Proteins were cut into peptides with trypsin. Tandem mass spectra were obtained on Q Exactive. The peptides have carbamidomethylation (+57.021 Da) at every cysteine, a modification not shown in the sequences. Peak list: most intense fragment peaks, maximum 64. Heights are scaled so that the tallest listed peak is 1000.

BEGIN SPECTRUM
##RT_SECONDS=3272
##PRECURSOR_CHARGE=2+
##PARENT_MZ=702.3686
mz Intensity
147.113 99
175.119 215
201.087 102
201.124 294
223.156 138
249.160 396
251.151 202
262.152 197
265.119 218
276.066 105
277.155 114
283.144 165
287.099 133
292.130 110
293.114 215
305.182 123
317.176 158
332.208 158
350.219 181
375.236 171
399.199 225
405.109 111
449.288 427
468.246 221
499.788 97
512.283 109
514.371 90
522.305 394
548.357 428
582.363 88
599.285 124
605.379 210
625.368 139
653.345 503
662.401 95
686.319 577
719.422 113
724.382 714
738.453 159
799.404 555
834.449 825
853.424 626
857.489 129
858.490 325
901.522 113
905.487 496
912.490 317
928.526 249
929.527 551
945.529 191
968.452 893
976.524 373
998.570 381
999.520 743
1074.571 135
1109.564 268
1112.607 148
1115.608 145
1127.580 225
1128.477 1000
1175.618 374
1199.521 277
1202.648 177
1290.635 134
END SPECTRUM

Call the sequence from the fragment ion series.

The precursor appears at m/z 702.3686 with charge 2+; its neutral mass is 1402.723 Da.

Reading from the C-terminal end, the y series starts at water plus a proton (19.018):
y1 147.113: +128.095 = K
y3 305.182: +158.069 = a gap that fits A + S, or G + T (order open)
y4 468.246: +163.064 = Y
y5 599.285: +131.039 = M
y6 686.319: +87.034 = S
y7 799.404: +113.085 = L/I
y8 912.490: +113.086 = L/I
y9 999.520: +87.030 = S
y10 1127.580: +128.060 = Q
y11 1290.635: +163.055 = Y
Interval from the last y ion to the full peptide (MH+): 113.09 = L/I

Together the steps give LYQSLLSMY{158.069}K, with each open stretch written as its mass. L stands for leucine or isoleucine, which have the same mass.

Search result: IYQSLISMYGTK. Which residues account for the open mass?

158.069: GT, 158.069 by calculation
Peptide mass: 1402.717 Da (calculated).

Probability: 99%
Assigned peaks:
* 147.11 = y1
* 249.16 = a2
* 277.16 = b2
* 305.18 = y3
* 468.25 = y4
* 599.29 = y5
* 686.32 = y6
* 799.40 = y7
* 912.49 = y8
* 999.52 = y9
* 1109.56 = y10-H2O
* 1127.58 = y10
* 1290.64 = y11
Likely co-fragmented peptide: HIVVVGGGDAACDEAMFLSR (3+), giving y1 175.12, b2 251.15, y2 262.15, b3 350.22, y3 375.24, b4 449.29, y4 522.31, b5 548.36, b6 605.38, y5 653.35, b7 662.40, b8 719.42, y6 724.38, b9 834.45, y7 853.42, b10 905.49, y8 968.45, b11 976.52, y9 1128.48, y10 1199.52